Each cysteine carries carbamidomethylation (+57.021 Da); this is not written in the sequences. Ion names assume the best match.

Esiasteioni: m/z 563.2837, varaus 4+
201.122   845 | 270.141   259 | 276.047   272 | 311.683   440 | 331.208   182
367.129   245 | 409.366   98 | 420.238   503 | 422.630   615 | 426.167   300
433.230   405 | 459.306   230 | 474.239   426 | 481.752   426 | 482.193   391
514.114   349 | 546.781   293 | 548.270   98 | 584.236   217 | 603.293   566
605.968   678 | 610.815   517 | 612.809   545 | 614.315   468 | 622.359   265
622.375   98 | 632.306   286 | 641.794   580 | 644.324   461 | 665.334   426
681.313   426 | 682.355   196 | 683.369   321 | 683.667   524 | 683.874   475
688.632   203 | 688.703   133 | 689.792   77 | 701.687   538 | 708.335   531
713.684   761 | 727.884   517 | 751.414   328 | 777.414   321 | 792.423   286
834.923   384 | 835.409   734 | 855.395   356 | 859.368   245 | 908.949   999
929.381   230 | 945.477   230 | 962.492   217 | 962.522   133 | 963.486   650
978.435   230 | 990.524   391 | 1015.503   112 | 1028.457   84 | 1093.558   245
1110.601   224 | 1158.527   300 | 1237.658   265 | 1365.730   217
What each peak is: 331.208 (y3 +GVR) | 459.306 (y4 +K) | 622.375 (y5 +Y) | 311.683 (y5(2+)) | 751.414 (y6 +E) | 433.230 (y7(2+) +N) | 962.492 (y8 +P) | 481.752 (y8(2+)) | 1365.730 (y11 +KQF) | 683.369 (y11(2+)) | 777.414 (y13(2+) +TS) | 834.923 (y14(2+) +D) | 605.968 (y15(3+) +F) | 945.477 (y8-NH3) | 546.781 (y9-NH3(2+)) | 610.815 (y10-NH3(2+)) | 426.167 (int. YFD) | 632.306 (int. PNEYK) | 683.874 (y11(2+) M+1)
Candidate: LASYFDTSKQFPNEYKGVR
P(correct): 0.50
Alternative assignments: IASYFDTSKQFPNEYKGVR, 0.50
Leucine and isoleucine cannot be told apart here.

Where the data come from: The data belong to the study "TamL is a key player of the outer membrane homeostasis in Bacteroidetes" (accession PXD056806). Sample origin: Flavobacterium johnsoniae. Conditions of this sample: medium: CYE medium. The digest was prepared with trypsin. Which instrument? timsTOF Pro.